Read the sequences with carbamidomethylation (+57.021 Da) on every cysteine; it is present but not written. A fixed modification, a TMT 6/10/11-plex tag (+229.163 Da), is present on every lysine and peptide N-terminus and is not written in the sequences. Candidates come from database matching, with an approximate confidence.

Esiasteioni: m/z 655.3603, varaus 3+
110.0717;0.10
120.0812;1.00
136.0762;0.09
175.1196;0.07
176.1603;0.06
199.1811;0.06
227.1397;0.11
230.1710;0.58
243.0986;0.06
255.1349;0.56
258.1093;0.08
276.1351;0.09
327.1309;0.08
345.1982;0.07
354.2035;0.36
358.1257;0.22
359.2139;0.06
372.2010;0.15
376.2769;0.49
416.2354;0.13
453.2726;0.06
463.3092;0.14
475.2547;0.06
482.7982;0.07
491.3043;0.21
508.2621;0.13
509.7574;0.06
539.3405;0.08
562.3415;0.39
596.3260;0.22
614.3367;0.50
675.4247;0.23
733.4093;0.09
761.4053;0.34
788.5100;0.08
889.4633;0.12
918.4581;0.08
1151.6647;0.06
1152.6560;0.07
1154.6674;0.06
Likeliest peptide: DAPTFQESALIADK
P(correct): 0.99
Mods: only the fixed ones | Monoisotopic mass: 1963.0668 Da | Error: -3.9 ppm | Explained intensity: 62% | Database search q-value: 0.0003 | Observed mass: 1963.059 Da | Residues whose order the peaks leave open: P3-T4, E7-A9
Peak assignments:
376.2769  y1
491.3043  y2
562.3415  y3
675.4247  y4
788.5100  y5
345.1982  b1
416.2354  b2
614.3367  b4
761.4053  b5
889.4633  b6
596.3260  b4-H2O
733.4093  a5
258.1093  internal-QE
276.1351  internal-FQ
120.0812  immonium F
230.1710  intact tag

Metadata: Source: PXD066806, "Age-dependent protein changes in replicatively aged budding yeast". Sample source (organism): Saccharomyces cerevisiae. Sample conditions: strain: BY4743 (diploid); material: isolated nuclei. The proteins had been digested by trypsin. Instrument of acquisition: Q Exactive.